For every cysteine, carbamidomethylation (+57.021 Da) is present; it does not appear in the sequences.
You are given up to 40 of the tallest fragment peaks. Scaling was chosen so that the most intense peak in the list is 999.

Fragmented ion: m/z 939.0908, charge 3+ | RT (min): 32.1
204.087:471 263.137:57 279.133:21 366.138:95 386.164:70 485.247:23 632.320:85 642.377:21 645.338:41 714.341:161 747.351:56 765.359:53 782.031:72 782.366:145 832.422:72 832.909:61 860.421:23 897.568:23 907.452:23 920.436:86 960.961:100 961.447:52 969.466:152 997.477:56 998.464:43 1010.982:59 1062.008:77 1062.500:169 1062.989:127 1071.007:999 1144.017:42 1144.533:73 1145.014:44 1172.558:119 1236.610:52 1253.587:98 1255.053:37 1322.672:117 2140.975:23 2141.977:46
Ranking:
- DVNHNFTIHLDFSHNK with an N-glycan of about 876 Da, composition not settled, taking the precursor as the M+1 isotope peak	probable
Precursor neutral mass: 2814.251 Da
Fragment matches: 485.247 y4, 632.320 y5, 747.351 y6, 860.421 y7, 997.477 y8, 204.087 HexNAc oxonium, 366.138 HexHexNAc oxonium, 714.341 Y1^3, 782.031 Y2^3, 969.466 Y0^2, 1071.007 Y1^2, 1144.017 Y1+Fuc^2, 1172.558 Y2^2, 1253.587 Y3^2, 2140.975 Y1, 782.366 Y2^3+i, 2141.977 Y1+i

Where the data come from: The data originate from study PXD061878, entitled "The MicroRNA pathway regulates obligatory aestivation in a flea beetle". The sample comes from Psylliodes chrysocephalus. Experimental condition: material: whole body, adult females (pool of 4). The proteins were cleaved with trypsin. Tandem mass spectra were obtained on Q Exactive by means of HCD fragmentation.